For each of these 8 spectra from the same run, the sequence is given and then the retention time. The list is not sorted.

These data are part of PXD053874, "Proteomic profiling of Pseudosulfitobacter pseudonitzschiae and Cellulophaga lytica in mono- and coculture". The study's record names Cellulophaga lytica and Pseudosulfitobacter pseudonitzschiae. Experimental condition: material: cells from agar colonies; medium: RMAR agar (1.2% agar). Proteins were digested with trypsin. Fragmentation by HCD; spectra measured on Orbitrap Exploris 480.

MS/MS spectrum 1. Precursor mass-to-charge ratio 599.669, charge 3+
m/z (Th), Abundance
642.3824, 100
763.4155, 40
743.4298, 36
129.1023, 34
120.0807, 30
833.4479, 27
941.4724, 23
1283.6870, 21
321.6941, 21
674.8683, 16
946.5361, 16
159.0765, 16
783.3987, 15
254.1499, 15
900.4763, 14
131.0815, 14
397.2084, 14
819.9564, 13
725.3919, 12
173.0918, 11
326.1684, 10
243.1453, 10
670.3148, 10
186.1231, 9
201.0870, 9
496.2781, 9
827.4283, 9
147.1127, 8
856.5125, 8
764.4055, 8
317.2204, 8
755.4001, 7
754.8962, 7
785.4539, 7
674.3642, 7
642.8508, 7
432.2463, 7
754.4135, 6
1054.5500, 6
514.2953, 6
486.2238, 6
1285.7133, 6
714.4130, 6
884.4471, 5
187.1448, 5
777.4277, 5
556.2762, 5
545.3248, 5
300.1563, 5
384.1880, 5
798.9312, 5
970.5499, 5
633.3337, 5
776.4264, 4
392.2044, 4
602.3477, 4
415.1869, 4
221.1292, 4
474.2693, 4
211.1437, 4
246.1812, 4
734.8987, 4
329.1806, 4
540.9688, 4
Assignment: GTIGGKPSENLTPLDAVK
Assignment confidence: probable, 90%
Marked peaks:
y1-H2O	129.1023
a2	131.0815
y1	147.1127
b2	159.0765
int GK	186.1231
int PL	211.1437
int GGK	243.1453
y2	246.1812
b3-H2O	254.1499
int LDA	300.1563
y3	317.2204
y6 2+	321.6941
int PLD	326.1684
b4	329.1806
int PLDA	397.2084
y4	432.2463
int PLDAV	496.2781
b6	514.2953
y5	545.3248
y12-H2O 2+	633.3337
y6	642.3824
b14-H2O 2+	674.3642
b14-NH3 2+	674.8683
y14 2+	734.8987
y7	743.4298
y15-H2O 2+	754.4135
y15-NH3 2+	754.8962
y15-NH3 2+ 13C	755.4001
y15 2+	763.4155
y16 2+	819.9564
b9	827.4283
y8	856.5125
b10	941.4724
y9	970.5499
b11	1054.5500
y12	1283.6870
Eluted at 24.9 min

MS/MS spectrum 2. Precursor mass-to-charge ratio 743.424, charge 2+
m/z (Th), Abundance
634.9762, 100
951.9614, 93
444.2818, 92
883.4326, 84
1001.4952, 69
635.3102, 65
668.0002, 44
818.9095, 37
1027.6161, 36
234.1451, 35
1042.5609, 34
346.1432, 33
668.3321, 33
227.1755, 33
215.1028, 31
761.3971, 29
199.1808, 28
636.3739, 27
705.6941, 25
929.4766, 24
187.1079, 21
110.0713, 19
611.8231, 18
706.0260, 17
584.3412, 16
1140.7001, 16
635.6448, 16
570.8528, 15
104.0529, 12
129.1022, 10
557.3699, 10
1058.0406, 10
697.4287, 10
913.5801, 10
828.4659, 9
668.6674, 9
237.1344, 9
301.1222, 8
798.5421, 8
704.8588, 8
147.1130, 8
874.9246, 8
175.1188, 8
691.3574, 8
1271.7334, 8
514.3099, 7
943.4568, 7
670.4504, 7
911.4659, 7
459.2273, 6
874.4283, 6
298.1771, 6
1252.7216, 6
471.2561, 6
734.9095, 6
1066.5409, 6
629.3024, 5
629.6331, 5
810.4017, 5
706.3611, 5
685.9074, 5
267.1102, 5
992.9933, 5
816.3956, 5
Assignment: DVMINDKLIPISK
Assignment confidence: confident, 99%
Marked peaks:
M immonium	104.0529
y1-H2O	129.1022
y1	147.1130
a2	187.1079
b2	215.1028
y2	234.1451
int PIS	298.1771
b3	346.1432
y4	444.2818
b4	459.2273
int INDK	471.2561
y9 2+	514.3099
y5	557.3699
y10 2+	570.8528
y11 2+	636.3739
y6	670.4504
y12 2+	685.9074
p-NH3 2+	734.9095
y7	798.5421
b7	816.3956
b8-H2O	911.4659
y8	913.5801
b8	929.4766
y9	1027.6161
b9	1042.5609
y10	1140.7001
y11	1271.7334
Eluted at 29.9 min

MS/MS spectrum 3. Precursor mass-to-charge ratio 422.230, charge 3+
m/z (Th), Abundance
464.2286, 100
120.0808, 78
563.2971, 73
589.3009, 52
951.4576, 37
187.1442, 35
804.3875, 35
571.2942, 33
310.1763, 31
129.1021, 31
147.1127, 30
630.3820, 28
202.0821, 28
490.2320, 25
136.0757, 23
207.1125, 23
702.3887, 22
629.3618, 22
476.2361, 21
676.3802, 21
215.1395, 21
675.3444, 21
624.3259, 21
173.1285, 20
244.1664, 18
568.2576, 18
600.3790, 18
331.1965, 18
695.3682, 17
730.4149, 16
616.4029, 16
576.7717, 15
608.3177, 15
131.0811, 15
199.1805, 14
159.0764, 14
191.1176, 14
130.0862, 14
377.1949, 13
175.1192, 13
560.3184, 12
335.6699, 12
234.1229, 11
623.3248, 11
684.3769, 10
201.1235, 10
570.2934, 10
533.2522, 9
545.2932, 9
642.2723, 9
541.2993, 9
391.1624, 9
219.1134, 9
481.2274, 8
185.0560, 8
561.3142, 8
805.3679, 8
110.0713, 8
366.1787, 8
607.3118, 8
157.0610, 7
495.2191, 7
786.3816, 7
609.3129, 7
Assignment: M[+15.9949]KDVVIVSMAR
Assignment confidence: confident, 99%
Marked peaks:
y1	175.1192
y3	377.1949
b3	391.1624
y4	464.2286
b4	490.2320
y5	563.2971
b5-H2O	571.2942
b5	589.3009
y6	676.3802
b6-H2O	684.3769
b6	702.3887
Likely interfering peptide: LSNFEDHIYK, 3+, precursor 422.54. Ions: y1 147.1127, b2 201.1235, y2 310.1763, y4 560.3184, y5 675.3444, y6 804.3875, y7 951.4576
Eluted at 20.9 min

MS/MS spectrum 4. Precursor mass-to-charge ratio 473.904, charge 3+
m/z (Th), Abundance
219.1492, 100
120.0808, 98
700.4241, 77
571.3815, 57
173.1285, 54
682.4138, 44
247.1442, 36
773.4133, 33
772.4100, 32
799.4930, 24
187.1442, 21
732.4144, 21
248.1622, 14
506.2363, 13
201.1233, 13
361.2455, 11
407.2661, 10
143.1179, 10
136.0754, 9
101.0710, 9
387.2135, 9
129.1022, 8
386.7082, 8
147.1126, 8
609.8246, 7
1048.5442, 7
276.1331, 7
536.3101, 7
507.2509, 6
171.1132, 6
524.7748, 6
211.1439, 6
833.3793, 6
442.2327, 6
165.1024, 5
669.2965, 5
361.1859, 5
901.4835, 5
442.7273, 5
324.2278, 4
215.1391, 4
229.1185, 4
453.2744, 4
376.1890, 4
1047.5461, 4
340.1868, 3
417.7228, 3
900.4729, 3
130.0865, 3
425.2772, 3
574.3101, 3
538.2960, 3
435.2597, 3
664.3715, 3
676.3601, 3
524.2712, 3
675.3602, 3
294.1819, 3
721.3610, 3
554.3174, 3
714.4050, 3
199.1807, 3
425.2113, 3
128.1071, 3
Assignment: SRFDYSQEFIK
Assignment confidence: confident, 99%
Marked peaks:
Q immonium	101.0710
F immonium	120.0808
y1-H2O	129.1022
y1-NH3	130.0865
Y immonium	136.0754
y1	147.1126
y3	407.2661
b4	506.2363
y4	536.3101
y5	664.3715
b5	669.2965
Likely interfering peptide: TVAVFQPHLYSR, 3+, precursor 473.26. Ions: b2 201.1233, y4 538.2960, y5 675.3602, y6 772.4100, y7 900.4729
Eluted at 26.6 min

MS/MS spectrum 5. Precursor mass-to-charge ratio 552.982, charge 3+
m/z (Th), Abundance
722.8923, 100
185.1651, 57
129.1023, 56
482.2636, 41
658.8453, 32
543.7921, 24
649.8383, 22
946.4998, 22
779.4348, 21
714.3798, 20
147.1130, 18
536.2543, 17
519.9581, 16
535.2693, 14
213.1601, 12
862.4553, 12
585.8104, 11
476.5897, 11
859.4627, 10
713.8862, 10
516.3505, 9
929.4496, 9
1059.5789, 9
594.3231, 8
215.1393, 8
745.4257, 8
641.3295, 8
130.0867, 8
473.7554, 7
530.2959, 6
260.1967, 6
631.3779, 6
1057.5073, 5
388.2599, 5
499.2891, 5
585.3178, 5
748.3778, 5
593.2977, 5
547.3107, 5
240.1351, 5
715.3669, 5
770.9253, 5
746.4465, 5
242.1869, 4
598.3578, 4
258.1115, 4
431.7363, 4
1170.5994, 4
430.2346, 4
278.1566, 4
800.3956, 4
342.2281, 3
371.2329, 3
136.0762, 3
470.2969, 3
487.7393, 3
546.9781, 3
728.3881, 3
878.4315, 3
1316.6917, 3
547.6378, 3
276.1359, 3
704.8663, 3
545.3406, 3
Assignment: VIKEQLSNNDKQLK
Assignment confidence: confident, 99%
Marked peaks:
y1-H2O	129.1023
y1-NH3	130.0867
y1	147.1130
a2	185.1651
b2	213.1601
y2-H2O	242.1869
y2	260.1967
y3-NH3	371.2329
y3	388.2599
y7 2+	430.2346
b4	470.2969
y8 2+	473.7554
y12 3+	482.2636
int IKEQ	499.2891
y4	516.3505
y13 3+	519.9581
y9 2+	530.2959
p-H2O 3+	546.9781
p-NH3 3+	547.3107
y10-H2O 2+	585.3178
y10-NH3 2+	585.8104
y10 2+	594.3231
b5	598.3578
y5	631.3779
y11-H2O 2+	649.8383
y11 2+	658.8453
y12-H2O 2+	713.8862
y12-NH3 2+	714.3798
y12 2+	722.8923
y6-NH3	728.3881
y6	745.4257
y13-NH3 2+	770.9253
y13 2+	779.4348
y7	859.4627
y8	946.4998
y9	1059.5789
y10-NH3	1170.5994
y11	1316.6917
Eluted at 11.0 min

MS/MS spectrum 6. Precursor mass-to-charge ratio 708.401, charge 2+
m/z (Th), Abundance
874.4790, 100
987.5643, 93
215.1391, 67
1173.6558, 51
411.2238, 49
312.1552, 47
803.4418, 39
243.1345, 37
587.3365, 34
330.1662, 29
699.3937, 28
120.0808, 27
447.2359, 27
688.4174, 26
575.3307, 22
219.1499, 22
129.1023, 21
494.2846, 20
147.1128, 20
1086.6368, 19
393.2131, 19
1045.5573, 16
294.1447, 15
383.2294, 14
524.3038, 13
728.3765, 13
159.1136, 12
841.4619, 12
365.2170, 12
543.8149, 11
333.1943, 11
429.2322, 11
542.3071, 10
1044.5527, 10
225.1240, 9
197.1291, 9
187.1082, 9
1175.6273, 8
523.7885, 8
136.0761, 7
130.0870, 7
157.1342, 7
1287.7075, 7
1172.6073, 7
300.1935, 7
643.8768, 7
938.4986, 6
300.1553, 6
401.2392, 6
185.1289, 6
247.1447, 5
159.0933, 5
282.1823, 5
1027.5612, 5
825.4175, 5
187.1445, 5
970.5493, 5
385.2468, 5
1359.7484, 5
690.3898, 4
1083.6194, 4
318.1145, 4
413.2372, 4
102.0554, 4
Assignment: ELSVLADIKNWK
Assignment confidence: confident, 99%
Marked peaks:
a1	102.0554
y1-H2O	129.1023
y1-NH3	130.0870
y1	147.1128
int LA-CO	157.1342
W immonium	159.0933
int SV-CO	159.1136
int LA	185.1289
int SV	187.1082
a2	215.1391
b2-H2O	225.1240
b2	243.1345
int LSV-H2O	282.1823
int LAD	300.1553
int LSV	300.1935
b3-H2O	312.1552
b3	330.1662
y2	333.1943
a4	401.2392
b4-H2O	411.2238
int LADI	413.2372
b4	429.2322
y3	447.2359
y8 2+	494.2846
b5-H2O	524.3038
b10 2+	542.3071
y9 2+	543.8149
y4	575.3307
y10 2+	587.3365
y11 2+	643.8768
y5	688.4174
p-H2O 2+	699.3937
b7	728.3765
y6	803.4418
b8	841.4619
y7	874.4790
y8	987.5643
y9	1086.6368
y10	1173.6558
Eluted at 36.3 min

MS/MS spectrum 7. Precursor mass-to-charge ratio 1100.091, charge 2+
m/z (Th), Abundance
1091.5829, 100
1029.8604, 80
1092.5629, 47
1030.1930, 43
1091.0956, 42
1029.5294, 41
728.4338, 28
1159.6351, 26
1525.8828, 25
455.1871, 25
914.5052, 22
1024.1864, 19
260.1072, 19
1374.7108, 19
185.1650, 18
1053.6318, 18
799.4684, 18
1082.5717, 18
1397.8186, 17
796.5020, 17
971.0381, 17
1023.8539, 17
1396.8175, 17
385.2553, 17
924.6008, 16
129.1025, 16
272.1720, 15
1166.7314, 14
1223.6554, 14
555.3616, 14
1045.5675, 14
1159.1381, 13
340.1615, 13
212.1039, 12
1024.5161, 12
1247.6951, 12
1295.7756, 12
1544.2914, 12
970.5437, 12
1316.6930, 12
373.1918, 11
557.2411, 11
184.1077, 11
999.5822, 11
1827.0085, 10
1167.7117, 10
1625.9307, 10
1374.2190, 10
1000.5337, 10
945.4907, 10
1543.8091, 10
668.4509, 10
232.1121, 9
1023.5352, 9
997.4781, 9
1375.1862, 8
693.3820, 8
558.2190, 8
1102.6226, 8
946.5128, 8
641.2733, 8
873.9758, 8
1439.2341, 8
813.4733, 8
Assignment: QMISDVETELEKQLAVLPR
Assignment confidence: confident, 99%
Marked peaks:
a2	232.1121
b2	260.1072
y2	272.1720
b3	373.1918
y3	385.2553
y5	555.3616
b5-H2O	557.2411
b5-NH3	558.2190
y6	668.4509
y7	796.5020
y8	924.6008
y17 2+	970.5437
y17 2+ 13C	971.0381
y9	1053.6318
p-H2O 2+	1091.0956
p-NH3 2+	1091.5829
y10	1166.7314
y11	1295.7756
y12	1396.8175
y12 13C	1397.8186
y13	1525.8828
y16	1827.0085
Eluted at 47.2 min

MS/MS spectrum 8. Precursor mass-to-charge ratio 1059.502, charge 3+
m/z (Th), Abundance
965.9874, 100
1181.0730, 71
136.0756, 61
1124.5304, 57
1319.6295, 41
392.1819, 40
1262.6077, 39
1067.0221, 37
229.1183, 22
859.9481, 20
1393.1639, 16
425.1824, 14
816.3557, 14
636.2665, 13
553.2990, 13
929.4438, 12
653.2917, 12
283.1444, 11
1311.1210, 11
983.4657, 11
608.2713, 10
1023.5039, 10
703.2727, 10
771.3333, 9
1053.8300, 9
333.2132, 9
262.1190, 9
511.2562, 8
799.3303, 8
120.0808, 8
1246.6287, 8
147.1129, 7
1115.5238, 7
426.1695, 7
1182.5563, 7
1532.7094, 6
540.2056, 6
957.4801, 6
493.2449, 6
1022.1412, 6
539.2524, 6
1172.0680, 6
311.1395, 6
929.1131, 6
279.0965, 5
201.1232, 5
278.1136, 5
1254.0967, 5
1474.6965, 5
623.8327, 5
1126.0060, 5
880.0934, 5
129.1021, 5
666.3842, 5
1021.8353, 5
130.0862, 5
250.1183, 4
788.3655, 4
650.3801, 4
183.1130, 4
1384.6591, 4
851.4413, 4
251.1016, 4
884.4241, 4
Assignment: IDYFNYLDSDPDQKTDRYNFLGYSVK
Assignment confidence: confident, 99%
Marked peaks:
F immonium	120.0808
y1-H2O	129.1021
y1-NH3	130.0862
Y immonium	136.0756
y1	147.1129
a2	201.1232
b2	229.1183
int NY-CO	250.1183
int YS	251.1016
int FN	262.1190
int NY	278.1136
int DY	279.0965
int YF-CO	283.1444
int YF	311.1395
y3	333.2132
b3	392.1819
int YFN	425.1824
int DYF	426.1695
a4	511.2562
b4	539.2524
int DYFN	540.2056
y5	553.2990
y10 2+	623.8327
b5-NH3	636.2665
b5	653.2917
y6	666.3842
a6	788.3655
b6-NH3	799.3303
b6	816.3557
y14-NH3 2+	851.4413
y14 2+	859.9481
y23 3+	929.1131
b7	929.4438
y16-NH3 2+	957.4801
y16 2+	965.9874
y24 3+	983.4657
y17 2+	1023.5039
p-NH3 3+	1053.8300
y18 2+	1067.0221
y19-H2O 2+	1115.5238
y19 2+	1124.5304
y20-H2O 2+	1172.0680
y20 2+	1181.0730
y21-NH3 2+	1254.0967
y21 2+	1262.6077
y22-NH3 2+	1311.1210
y22 2+	1319.6295
y23-NH3 2+	1384.6591
y23 2+	1393.1639
y24 2+	1474.6965
Eluted at 39.5 min